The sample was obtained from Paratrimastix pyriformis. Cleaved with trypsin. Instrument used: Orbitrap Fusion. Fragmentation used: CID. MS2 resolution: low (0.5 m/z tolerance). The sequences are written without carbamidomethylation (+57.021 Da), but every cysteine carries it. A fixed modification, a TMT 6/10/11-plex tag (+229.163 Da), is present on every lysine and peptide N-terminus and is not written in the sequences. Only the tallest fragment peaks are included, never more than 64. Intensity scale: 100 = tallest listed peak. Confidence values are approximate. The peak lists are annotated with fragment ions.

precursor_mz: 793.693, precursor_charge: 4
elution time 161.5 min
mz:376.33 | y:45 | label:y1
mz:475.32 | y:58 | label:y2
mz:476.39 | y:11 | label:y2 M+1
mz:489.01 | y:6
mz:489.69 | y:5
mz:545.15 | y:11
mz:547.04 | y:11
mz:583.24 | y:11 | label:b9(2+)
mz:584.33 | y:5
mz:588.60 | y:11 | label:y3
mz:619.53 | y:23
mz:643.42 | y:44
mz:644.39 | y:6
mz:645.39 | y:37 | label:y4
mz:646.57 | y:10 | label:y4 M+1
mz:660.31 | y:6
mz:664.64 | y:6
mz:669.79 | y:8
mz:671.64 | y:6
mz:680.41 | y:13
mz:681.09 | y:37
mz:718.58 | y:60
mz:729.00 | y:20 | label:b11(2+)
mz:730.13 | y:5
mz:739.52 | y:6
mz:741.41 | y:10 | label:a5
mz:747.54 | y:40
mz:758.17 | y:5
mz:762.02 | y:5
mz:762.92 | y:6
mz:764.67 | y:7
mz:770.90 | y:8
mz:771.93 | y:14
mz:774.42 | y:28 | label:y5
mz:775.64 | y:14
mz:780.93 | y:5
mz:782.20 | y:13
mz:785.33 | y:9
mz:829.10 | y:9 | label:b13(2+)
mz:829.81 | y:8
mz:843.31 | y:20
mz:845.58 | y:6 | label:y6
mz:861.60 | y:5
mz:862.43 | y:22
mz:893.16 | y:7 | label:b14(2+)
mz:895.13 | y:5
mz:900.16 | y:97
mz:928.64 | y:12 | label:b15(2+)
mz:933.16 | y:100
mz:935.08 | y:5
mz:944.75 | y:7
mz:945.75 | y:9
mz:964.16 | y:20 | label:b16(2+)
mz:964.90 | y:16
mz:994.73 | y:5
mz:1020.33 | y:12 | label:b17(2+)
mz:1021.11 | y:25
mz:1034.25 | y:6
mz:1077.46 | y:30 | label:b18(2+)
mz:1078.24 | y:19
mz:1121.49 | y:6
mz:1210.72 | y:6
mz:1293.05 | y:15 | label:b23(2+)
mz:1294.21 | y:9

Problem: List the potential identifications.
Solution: YAAHPDPALYQSIQAALISSAEGLVK (0.99)

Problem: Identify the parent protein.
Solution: TmcB/TmcC TPR repeats domain-containing protein (PAPYR_1365, A0ABQ8UZF1), residues 1615 to 1640.

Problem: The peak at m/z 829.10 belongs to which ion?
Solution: That's b13(2+) at m/z 829.10, in other words the first 13 residues (YAAHPDPALYQSI), charge 2+.

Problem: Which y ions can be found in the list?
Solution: y1, y2, y3, y4, y5 and y6.

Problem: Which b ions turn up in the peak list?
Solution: b9, b11, b13, b14, b15, b16, b17, b18 and b23.